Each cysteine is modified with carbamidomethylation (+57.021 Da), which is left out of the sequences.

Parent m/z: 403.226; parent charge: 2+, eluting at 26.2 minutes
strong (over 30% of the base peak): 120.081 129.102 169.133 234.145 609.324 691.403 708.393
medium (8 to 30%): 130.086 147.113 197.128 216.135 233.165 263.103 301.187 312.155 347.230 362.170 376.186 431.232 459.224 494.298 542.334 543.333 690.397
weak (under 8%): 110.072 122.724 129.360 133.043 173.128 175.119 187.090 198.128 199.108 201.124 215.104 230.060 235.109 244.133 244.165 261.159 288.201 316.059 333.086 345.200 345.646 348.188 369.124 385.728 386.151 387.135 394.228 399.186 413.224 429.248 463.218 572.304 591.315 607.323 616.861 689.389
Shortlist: {"PVDFLSK": "99%"}
Formula: C38H60N8O11
Theoretical neutral mass: 804.4382 Da
Backbone bonds with an ion: 6 of 6
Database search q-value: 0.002
Termini: one end was not made by the enzyme
Residues whose order the peaks leave open: none
Fragment assignments: a2 (169.13) | y6 (708.39) | y5 (609.32) | F immonium (120.08) | y2 (234.15) | y1-H2O (129.10) | y1 (147.11) | b3 (312.16) | b2 (197.13) | y4 (494.30) | internal FL-CO (233.17) | y1-NH3 (130.09) | b4 (459.22) | internal VDF (362.17) | internal DF (263.10) | y3 (347.23) | y2-H2O (216.14) | a4 (431.23) | internal DFL (376.19) | internal DFLS (463.22) | internal FL (261.16) | y5-H2O (591.32) | internal DF-CO (235.11) | internal LS (201.12) | internal LS-CO (173.13) | b5 (572.30) | internal VD (215.10)

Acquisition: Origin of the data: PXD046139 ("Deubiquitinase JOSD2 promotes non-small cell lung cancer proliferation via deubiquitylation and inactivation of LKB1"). The sample is from Homo sapiens. Sample conditions: material: cell lysate affinity pull-down. enzyme=trypsin. Instrument: Q Exactive Plus; fragmentation: HCD.